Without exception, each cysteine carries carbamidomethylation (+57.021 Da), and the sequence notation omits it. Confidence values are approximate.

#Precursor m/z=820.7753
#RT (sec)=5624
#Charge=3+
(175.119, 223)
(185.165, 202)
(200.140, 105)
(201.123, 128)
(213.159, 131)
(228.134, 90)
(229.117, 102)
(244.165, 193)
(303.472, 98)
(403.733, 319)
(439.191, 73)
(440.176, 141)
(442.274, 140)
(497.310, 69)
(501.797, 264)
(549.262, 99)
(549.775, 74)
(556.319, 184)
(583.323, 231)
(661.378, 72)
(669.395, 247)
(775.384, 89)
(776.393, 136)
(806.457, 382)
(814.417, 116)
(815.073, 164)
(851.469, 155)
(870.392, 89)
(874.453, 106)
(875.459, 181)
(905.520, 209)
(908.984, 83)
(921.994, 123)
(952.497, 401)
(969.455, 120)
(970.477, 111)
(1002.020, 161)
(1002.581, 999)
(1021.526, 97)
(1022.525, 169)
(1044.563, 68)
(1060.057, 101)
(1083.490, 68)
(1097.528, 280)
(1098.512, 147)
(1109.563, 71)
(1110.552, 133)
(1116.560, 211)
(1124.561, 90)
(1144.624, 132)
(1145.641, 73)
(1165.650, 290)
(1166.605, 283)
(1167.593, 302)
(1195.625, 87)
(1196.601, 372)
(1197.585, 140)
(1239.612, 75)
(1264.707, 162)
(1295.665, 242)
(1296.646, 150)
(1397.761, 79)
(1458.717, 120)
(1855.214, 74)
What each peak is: 175.119 (y1); 185.165 (a2); 200.140 (internal-VQ-CO); 201.123 (internal-VE-CO); 213.159 (b2); 228.134 (internal-VQ); 229.117 (internal-VE); 403.733 (y7^2); 442.274 (y4); 501.797 (y9^2); 549.262 (b9^2); 556.319 (y5); 583.323 (y10^2); 669.395 (y6); 806.457 (y7); 870.392 (b7); 905.520 (y8); 921.994 (y16^2); 969.455 (b8); 1002.581 (y9); 1060.057 (y18^2); 1097.528 (b9); 1124.561 (y19^2); 1165.650 (y10); 1196.601 (b10); 1264.707 (y11); 1295.665 (b11); 1458.717 (b12)
Proposed peptides:
#1 IVEEFHDVQVVYPVHLNPAVR, 0.99
Precursor error: +3.2 ppm
Intensity explained: 56%
Bond coverage: 15 of 20
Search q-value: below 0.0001
From protein: UDP-N-acetylglucosamine 2-epimerase (non-hydrolyzing) (BATR1942_15730, A0ABM5M1R5)
Order not fixed by the main ion series: I1-V2, E4-F5, H6-D7, P18-V20

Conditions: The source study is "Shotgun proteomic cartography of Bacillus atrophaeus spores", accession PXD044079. The sample was taken from Bacillus atrophaeus ATCC 9372. Experimental condition: strain: ATCC 9372; material: spores; extract: SDS-PAGE single band, trypsin digest. Cleaved with trypsin. Recorded on Q Exactive HF.